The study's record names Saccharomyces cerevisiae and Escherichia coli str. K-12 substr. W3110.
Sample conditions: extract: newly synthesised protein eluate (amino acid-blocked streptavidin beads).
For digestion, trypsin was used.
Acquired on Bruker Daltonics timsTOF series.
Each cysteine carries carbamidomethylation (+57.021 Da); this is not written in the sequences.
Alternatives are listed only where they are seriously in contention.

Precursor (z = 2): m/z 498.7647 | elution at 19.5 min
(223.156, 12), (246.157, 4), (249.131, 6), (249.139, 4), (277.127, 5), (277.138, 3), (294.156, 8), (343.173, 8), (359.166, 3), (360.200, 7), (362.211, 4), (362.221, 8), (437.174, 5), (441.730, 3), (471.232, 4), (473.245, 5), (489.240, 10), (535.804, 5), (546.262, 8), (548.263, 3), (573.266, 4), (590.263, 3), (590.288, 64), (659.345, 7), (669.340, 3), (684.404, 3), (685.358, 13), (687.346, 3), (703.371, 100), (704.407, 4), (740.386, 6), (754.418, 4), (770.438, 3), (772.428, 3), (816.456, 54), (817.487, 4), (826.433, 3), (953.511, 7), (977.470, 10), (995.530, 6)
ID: VHTLGENAR
P(correct): 85%
Modifications: none; Elemental formula: C41H69N15O14; Error: +0.0 ppm; Backbone bonds with an ion: 5 of 8; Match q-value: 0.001; Source protein: Pyrimidine/purine nucleotide 5'-monophosphate nucleosidase (ppnN, P0ADS0); Position in protein: 304-312; Organism: Escherichia coli; Neutral mass: 995.515 Da; Termini: one end was not made by the enzyme
Assigned peaks:
- 489.240: y4
- 546.262: y5
- 343.173: y3-NH3
- 360.200: y3
- 659.345: y6
- 471.232: y4-H2O
- 246.157: y2